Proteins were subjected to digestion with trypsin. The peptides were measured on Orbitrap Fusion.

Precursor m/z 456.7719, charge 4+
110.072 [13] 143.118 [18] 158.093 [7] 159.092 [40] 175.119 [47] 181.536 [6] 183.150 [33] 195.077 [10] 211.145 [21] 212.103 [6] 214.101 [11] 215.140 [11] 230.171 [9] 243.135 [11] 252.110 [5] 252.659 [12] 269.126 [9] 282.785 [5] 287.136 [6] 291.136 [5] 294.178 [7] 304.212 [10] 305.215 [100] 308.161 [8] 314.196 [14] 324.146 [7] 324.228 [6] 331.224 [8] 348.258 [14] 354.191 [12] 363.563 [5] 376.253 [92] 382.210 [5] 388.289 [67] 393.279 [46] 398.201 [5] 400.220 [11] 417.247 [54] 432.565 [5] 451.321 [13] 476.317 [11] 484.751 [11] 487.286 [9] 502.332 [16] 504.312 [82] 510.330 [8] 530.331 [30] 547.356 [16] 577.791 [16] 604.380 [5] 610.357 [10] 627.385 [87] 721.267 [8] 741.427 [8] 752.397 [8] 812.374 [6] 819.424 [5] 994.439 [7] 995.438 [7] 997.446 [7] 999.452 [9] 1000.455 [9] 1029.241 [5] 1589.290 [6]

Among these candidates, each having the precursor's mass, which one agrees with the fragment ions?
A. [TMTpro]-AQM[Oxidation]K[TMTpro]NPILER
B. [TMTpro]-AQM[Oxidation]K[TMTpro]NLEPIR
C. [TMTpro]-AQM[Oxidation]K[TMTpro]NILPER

Option A.

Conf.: 99%
Matched peaks: 305.215 [intact tag]; 376.253 [b1]; 627.385 [y5]; 504.312 [b2]; 417.247 [y3]; 175.119 [y1]; 183.150 [int PI-CO]; 530.331 [y4]; 211.145 [int PI]; 547.356 [int K[TMTpro]N]; 314.196 [y5++]; 348.258 [a1]; 215.140 [int LE-CO]; 243.135 [int LE]; 476.317 [a2]; 400.220 [y3-NH3]; 610.357 [y5-NH3]; 487.286 [b2-NH3]; 741.427 [y6]; 158.093 [y1-NH3]; 324.228 [int PIL]; 287.136 [y2-NH3]; 212.103 [int NP]